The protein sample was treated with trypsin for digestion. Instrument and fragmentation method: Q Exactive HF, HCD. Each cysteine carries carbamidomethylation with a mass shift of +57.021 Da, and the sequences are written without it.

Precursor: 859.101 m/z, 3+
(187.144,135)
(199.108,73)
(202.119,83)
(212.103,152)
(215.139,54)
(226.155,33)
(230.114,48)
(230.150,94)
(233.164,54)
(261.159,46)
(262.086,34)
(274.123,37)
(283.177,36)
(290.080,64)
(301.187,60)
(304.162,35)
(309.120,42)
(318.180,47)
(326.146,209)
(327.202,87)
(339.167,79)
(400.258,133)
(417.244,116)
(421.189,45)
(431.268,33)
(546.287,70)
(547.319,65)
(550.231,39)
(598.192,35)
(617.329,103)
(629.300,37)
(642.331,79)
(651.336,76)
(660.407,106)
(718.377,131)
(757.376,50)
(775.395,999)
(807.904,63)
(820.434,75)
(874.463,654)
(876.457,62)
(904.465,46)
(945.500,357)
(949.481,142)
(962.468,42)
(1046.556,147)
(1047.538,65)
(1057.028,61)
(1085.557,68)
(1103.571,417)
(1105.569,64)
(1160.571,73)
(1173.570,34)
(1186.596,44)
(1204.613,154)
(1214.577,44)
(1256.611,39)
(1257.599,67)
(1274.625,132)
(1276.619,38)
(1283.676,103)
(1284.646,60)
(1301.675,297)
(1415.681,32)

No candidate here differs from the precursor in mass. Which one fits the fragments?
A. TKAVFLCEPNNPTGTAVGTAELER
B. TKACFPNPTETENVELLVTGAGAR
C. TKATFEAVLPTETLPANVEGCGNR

Answer: A
How many b and y ions does each candidate match? 23 for A, 3 for B and 4 for C.

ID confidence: very strong
Marked peaks: internal-PT (199.11); internal-PN (212.10); internal-GTA (230.11); b2 (230.15); internal-FL-CO (233.16); internal-FL (261.16); internal-CE-CO (262.09); internal-LC (274.12); b3-H2O (283.18); internal-CE (290.08); b3 (301.19); y2 (304.16); internal-AVF (318.18); internal-PNN (326.15); b4 (400.26); y3 (417.24); internal-FLC (421.19); internal-AVFL (431.27); y4 (546.29); b5 (547.32); internal-FLCE (550.23); y5 (617.33); b11-NH3++ (629.30); y13-H2O++ (642.33); y13++ (651.34); b6 (660.41); y6 (718.38); y7-H2O (757.38); y7 (775.40); b7 (820.43); y8 (874.46); y9 (945.50); b8 (949.48); y10 (1046.56); y11-H2O (1085.56); y11 (1103.57); b10 (1160.57); y22++ (1173.57); y12-H2O (1186.60); y12 (1204.61); b11-H2O (1256.61); b11-NH3 (1257.60); b11 (1274.63); y13-H2O (1283.68); y13-NH3 (1284.65); y13 (1301.68)